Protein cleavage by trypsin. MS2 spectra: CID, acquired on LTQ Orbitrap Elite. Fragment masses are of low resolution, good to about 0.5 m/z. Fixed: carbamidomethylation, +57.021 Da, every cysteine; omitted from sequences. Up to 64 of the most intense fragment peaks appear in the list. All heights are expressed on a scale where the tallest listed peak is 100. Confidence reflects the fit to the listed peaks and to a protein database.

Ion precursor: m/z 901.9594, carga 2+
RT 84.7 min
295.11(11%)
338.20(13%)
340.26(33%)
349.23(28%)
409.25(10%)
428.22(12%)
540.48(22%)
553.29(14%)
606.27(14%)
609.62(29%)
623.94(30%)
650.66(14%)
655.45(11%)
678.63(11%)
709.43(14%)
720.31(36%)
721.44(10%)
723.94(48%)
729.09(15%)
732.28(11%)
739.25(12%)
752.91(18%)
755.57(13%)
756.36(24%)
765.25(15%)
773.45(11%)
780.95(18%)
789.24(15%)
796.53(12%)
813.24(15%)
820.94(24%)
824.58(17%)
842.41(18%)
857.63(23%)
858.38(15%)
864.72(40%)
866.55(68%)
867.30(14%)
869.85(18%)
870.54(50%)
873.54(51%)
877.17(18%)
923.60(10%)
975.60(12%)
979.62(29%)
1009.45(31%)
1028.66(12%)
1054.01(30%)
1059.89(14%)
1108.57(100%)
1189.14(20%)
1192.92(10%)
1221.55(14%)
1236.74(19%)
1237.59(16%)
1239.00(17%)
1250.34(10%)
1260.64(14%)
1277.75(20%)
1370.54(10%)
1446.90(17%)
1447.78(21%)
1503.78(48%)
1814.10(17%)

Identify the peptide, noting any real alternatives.
IWGPLQEDADIQVYR (prob. 99%)

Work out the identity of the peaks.
m/z 338.20: y2
m/z 678.63: y5 or b6-17
m/z 723.94: y12^2
m/z 796.53: a7
m/z 824.58: b7
m/z 864.72: y7
m/z 979.62: y8
m/z 1108.57: y9
m/z 1221.55: b11-17
m/z 1236.74: y10
m/z 1237.59: y10 iso1
m/z 1446.90: y12
m/z 1447.78: b13-18
m/z 1503.78: y13